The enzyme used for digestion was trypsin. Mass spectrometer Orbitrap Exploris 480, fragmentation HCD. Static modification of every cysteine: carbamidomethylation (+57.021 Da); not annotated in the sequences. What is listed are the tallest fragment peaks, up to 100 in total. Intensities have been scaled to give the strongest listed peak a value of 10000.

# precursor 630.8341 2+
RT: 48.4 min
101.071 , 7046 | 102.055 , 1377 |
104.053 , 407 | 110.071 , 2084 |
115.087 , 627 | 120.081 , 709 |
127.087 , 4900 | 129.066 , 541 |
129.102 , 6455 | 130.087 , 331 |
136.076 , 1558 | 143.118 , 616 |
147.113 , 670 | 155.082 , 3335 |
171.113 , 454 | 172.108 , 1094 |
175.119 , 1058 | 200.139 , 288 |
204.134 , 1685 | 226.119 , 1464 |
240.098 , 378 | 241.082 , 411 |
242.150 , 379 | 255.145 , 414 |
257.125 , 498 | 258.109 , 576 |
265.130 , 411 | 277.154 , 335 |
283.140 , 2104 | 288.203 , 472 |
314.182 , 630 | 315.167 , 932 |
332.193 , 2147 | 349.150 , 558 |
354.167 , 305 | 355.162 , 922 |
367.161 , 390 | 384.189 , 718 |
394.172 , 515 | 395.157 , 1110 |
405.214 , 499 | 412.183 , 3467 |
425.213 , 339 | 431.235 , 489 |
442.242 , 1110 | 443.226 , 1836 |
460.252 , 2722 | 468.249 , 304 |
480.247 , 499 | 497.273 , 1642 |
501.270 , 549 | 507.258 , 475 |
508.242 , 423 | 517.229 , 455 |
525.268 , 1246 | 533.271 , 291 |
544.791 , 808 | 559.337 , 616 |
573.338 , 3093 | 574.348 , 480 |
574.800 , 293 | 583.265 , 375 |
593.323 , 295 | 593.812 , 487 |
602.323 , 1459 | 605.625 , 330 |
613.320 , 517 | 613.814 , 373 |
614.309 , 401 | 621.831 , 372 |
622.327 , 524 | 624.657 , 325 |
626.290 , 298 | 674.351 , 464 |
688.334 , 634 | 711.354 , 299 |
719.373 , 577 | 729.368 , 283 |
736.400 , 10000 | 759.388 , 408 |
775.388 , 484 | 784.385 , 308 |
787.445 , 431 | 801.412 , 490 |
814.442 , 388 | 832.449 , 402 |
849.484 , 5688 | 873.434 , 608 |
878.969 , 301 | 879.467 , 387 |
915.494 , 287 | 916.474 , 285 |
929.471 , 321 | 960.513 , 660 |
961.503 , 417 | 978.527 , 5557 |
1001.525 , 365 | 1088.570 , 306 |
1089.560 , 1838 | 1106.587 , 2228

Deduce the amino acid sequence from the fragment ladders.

The uncharged mass of the precursor at m/z 630.8341 (2+) is 1259.654 Da.

In the y series, reading runs from the C-terminus and begins at water plus a proton (19.018):
y1 147.113: +128.095 = K
y2 204.134: +57.021 = G
y3 332.193: +128.059 = Q
y4 460.252: +128.059 = Q
y5 573.338: +113.086 = L/I
y6 736.400: +163.062 = Y
y7 849.484: +113.084 = L/I
y8 978.527: +129.043 = E
y9 1106.587: +128.060 = Q
From the end of the y ladder to the whole peptide (MH+): 154.07 = a gap, perhaps G + P

The b ions, taken from the N-terminus, build up from a proton (1.007):
b2 155.082: +154.075 = a gap, perhaps G + P
b3 283.140: +128.058 = Q
b4 412.183: +129.043 = E
b5 525.268: +113.085 = L/I
b6 688.334: +163.066 = Y
b7 801.412: +113.078 = L/I
b8 929.471: +128.059 = Q
Step from the last b ion to MH+ less water: 313.18 = a gap, not read here

Together the steps give {154.075}QELYLQQGK, with each open stretch written as its mass. L stands for leucine or isoleucine, which have the same mass.

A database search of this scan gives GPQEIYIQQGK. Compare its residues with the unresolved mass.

GP accounts for the 154.075 gap (calc. 154.074).
Its calculated mass is 1259.651 Da, and the precursor gives 1259.654.

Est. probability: 0.99
Interpreted peaks: 101.071: imm. Q | 102.055: imm. E | 127.087: a2 | 129.102: y1-H2O | 130.087: y1-NH3 | 136.076: imm. Y | 147.113: y1 | 155.082: b2 | 204.134: y2 | 226.119: internal PQ | 240.098: internal QE-H2O | 242.150: internal IQ | 255.145: a3 | 257.125: internal QQ | 258.109: internal QE | 265.130: b3-H2O | 277.154: internal IY | 283.140: b3 | 314.182: y3-H2O | 315.167: y3-NH3 | 332.193: y3 | 355.162: internal PQE | 384.189: a4 | 394.172: b4-H2O | 395.157: b4-NH3 | 405.214: internal YIQ | 412.183: b4 | 442.242: y4-H2O | 443.226: y4-NH3 | 460.252: y4 | 468.249: internal PQEI | 497.273: a5 | 507.258: b5-H2O | 508.242: b5-NH3 | 525.268: b5 | 533.271: internal YIQQ | 544.791: y9-H2O^2 | 573.338: y5 | 593.323: y10-H2O^2 | 593.812: y10-NH3^2 | 602.323: y10^2 | 621.831: prec-H2O^2 | 688.334: b6 | 719.373: y6-NH3 | 736.400: y6 | 784.385: b7-NH3 | 801.412: b7 | 849.484: y7 | 929.471: b8 | 960.513: y8-H2O | 961.503: y8-NH3 | 978.527: y8 | 1088.570: y9-H2O | 1089.560: y9-NH3 | 1106.587: y9